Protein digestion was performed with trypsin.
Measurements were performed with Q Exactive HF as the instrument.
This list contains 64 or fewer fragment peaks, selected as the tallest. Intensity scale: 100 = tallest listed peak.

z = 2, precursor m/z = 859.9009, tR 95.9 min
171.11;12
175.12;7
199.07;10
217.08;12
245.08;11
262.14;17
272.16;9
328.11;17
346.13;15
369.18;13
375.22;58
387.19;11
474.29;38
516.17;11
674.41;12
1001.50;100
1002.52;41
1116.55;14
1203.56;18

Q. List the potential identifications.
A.
1) LGTDESDPDDTVVLDK, probability 99%

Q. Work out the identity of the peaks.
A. 171.11 -> b2+, 199.07 -> TD-H2O internal, 217.08 -> TD internal, 245.08 -> DE internal, 262.14 -> y2+, 272.16 -> b3+, 328.11 -> DPD internal, 346.13 -> TDE internal, 369.18 -> b4-H2O+, 375.22 -> y3+, 387.19 -> b4+, 474.29 -> y4+, 674.41 -> y6+, 1001.50 -> y9+, 1116.55 -> y10+, 1203.56 -> y11+

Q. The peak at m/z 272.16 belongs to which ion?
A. For m/z 272.16, the assignment is b3+: the first 3 residues (LGT), charge 1+.

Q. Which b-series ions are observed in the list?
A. b2, b3 and b4.

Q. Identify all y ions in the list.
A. y2, y3, y4, y6, y9, y10 and y11.